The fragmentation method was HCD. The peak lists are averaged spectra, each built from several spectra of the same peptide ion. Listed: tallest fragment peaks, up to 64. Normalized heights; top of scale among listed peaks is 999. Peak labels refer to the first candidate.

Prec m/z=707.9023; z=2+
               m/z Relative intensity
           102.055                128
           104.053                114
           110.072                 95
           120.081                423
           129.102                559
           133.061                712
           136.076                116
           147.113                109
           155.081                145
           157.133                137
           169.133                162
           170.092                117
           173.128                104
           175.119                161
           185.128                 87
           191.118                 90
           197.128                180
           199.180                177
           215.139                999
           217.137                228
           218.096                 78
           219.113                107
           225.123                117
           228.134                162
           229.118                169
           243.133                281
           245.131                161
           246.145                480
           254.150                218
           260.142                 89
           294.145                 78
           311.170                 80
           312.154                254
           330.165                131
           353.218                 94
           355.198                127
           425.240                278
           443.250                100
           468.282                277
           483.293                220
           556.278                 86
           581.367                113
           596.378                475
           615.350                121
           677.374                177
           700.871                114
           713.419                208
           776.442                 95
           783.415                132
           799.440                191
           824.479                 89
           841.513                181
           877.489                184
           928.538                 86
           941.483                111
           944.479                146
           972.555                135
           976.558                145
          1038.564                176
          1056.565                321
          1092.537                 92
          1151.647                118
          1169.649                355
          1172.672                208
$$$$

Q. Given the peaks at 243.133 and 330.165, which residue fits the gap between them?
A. A difference of 87.032 is observed; it matches serine (S), residue mass 87.032.

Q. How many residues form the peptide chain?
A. Its length is 13 residues.

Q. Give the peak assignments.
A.
215.139 → a2
133.061 → y1
246.145 → y2
1169.649 → b11
243.133 → b2
425.240 → b4-H2O
468.282 → internal PGSLL
312.154 → b3-H2O
217.137 → internal LM-CO
713.419 → y7
1172.672 → y11
799.440 → b7
841.513 → y8
1038.564 → b10-H2O
229.118 → y2-NH3
228.134 → y2-H2O
245.131 → internal LM
155.081 → internal PG
972.555 → y9
330.165 → b3
102.055 → a1
355.198 → internal PGSL
1151.647 → b11-H2O
225.123 → b2-H2O
104.053 → Imm-M
581.367 → internal PGSLLI
443.250 → b4
260.142 → internal MK
556.278 → b5-H2O

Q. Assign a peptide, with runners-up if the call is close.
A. EISLMKPGSLLIN [99%]

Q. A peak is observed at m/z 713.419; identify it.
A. m/z 713.419 is due to y7, that is, the last 7 residues (PGSLLIN), charge 1+.